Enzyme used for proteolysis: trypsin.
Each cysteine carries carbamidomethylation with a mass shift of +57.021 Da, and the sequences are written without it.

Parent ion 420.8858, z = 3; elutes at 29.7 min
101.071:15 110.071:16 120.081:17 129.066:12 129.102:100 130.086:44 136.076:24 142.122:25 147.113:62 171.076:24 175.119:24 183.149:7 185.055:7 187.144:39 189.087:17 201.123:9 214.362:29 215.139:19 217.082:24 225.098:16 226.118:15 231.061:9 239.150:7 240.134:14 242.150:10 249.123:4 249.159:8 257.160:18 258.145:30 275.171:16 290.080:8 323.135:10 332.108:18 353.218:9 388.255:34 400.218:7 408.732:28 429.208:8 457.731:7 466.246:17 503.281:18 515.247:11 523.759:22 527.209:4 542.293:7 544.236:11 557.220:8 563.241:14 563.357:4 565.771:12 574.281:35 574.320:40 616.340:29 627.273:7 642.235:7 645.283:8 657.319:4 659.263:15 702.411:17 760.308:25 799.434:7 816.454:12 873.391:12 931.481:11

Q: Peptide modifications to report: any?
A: The answer is no.

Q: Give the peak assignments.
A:
101.07: imm. Q
129.10: y1-H2O
130.09: y1-NH3
147.11: y1
187.14: a2
189.09: int TD-CO
215.14: b2
217.08: int TD
231.06: int DD
242.15: int LQ
257.16: y2-H2O
258.15: y2-NH3
275.17: y2
332.11: int TDD
388.26: y3
400.22: y7-NH3++
408.73: y7++
429.21: int DNKA
457.73: y8-NH3++
466.25: y8++
503.28: y4
515.25: y9-NH3++
523.76: y9++
565.77: y10-NH3++
574.28: y10++
574.32: y5
702.41: y6
799.43: y7-NH3
816.45: y7
873.39: b8
931.48: y8

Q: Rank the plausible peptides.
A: ITDDNKADLQK
Match probability: 0.99

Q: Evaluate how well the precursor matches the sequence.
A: We calculate m/z 420.8859, so the error is -0.1 ppm.